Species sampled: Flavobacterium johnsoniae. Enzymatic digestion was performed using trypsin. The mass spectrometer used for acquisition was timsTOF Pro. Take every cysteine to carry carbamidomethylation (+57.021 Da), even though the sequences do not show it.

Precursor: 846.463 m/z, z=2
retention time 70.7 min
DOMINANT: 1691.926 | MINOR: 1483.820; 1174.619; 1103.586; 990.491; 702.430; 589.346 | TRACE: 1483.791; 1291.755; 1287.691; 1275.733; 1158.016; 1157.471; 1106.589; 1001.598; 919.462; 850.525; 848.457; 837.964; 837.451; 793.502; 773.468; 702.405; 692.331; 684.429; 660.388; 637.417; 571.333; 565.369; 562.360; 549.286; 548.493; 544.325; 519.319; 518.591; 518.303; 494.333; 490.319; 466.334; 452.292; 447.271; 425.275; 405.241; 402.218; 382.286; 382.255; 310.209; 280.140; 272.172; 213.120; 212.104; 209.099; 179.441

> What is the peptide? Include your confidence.
  HAPVIAIAGGLGSFEPR (99%)

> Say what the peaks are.
1691.926 (parent), 1483.820 (y15), 990.491 (y10), 702.430 (b7), 589.346 (b6), 1103.586 (y11), 1174.619 (y12), 518.303 (b5), 919.462 (y9), 272.172 (y2), 692.331 (y6), 494.333 (int PVIAI), 565.369 (int PVIAIA), 1287.691 (y13), 773.468 (b8), 837.964 (parent-NH3 2+), 837.451 (parent-H2O 2+), 571.333 (b6-H2O), 684.429 (b7-H2O)

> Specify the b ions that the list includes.
b5, b6, b7 and b8.

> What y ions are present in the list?
y2, y6, y9, y10, y11, y12, y13 and y15.